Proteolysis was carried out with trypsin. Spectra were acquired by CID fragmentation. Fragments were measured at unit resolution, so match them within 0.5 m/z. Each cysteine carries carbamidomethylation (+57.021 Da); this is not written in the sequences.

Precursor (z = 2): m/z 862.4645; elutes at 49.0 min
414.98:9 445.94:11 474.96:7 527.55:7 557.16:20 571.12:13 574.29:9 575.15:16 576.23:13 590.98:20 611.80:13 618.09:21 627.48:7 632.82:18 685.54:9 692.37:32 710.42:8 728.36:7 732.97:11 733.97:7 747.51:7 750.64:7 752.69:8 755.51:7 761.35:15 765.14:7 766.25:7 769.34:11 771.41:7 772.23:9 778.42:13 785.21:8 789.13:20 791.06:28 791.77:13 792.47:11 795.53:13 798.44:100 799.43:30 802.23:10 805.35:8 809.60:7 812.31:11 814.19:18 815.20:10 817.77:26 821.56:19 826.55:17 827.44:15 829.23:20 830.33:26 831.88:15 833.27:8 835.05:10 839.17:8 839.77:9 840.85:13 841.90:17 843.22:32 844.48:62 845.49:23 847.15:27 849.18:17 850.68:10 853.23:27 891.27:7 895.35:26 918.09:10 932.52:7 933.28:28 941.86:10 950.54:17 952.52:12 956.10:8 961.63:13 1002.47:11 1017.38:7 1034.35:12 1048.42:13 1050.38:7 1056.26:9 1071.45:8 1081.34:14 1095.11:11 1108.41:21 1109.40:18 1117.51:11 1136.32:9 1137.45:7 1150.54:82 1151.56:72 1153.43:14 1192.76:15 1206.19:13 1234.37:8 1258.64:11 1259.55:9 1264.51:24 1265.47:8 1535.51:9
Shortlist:
* GAPAYNPTGPQVTPLAR[Methyl] (prob. 85%)
Modifications: methylation on R17 | Calculated mass: 1722.9053 Da | Precursor mass error: +5.3 ppm | Explained intensity: 32% | Bond coverage: 7 of 16 | Observed mass: 1722.914 Da | Residues the ladder does not order: G1-Y5, P7-T8, Q11-V12, T13-A16
Interpreted peaks:
557.16	b6-17
571.12	y5
574.29	b6
632.82	y12^2
772.23	b8
798.44	y7
799.43	y7 13C
812.31	b9-17
829.23	b9
853.23	p-18^2
895.35	y8
952.52	y9
1136.32	b12-17
1137.45	b12-17 13C
1150.54	y11
1151.56	y11 13C
1153.43	b12
1264.51	y12
1265.47	y12 13C
1535.51	b16